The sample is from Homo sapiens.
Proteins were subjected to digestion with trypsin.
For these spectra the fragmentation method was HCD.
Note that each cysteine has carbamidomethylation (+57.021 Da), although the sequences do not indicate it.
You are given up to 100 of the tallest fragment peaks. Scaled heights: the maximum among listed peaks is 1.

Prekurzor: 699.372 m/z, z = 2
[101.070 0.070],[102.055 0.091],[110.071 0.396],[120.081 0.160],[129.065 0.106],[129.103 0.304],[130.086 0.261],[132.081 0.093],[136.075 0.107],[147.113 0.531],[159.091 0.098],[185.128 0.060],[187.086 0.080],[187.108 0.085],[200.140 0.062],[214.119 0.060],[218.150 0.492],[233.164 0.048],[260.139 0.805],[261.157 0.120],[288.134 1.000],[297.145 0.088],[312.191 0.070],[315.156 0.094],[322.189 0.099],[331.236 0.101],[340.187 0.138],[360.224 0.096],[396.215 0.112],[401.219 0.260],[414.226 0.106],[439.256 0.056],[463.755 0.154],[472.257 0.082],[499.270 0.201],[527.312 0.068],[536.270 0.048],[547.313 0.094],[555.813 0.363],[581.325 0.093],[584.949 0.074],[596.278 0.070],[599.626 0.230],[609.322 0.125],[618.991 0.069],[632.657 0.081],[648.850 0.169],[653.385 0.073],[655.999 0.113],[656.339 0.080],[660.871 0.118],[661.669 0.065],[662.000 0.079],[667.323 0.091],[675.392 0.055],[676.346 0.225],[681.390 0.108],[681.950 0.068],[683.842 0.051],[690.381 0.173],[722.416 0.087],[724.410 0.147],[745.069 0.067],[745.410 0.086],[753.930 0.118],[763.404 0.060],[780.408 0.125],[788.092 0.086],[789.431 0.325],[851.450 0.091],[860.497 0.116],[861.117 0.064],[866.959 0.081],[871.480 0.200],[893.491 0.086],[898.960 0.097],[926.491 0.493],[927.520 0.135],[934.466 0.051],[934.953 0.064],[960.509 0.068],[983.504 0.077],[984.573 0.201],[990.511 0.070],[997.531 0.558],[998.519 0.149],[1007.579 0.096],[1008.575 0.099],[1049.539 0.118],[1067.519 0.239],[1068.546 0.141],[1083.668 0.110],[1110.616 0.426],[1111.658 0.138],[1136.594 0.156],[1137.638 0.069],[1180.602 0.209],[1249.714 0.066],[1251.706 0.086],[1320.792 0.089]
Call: TWLAHIESELAK (confidence 99%)
Modified residues: none | Intensity explained: 56% | Bonds covered: 10 of 11 | Order taken from the database: S8-E9
Identified fragments:
- y1, 147.113
- y2, 218.150
- y3, 331.236
- y5, 547.313
- y6, 676.346
- y7, 789.431
- y8, 926.491
- y8++, 463.755
- y9, 997.531
- y9++, 499.270
- y10, 1110.616
- y10++, 555.813
- y11++, 648.850
- b2, 288.134
- b3, 401.219
- b4, 472.257
- b5, 609.322
- b7, 851.450
- b9, 1067.519
- b10, 1180.602
- y1-H2O, 129.103
- y1-NH3, 130.086
- y2-H2O, 200.140
- a2, 260.139
- precursor-H2O++, 690.381
- int. LA, 185.128
- int. LAH, 322.189
- Imm-E, 102.055
- Imm-H, 110.071
- Imm-W, 159.091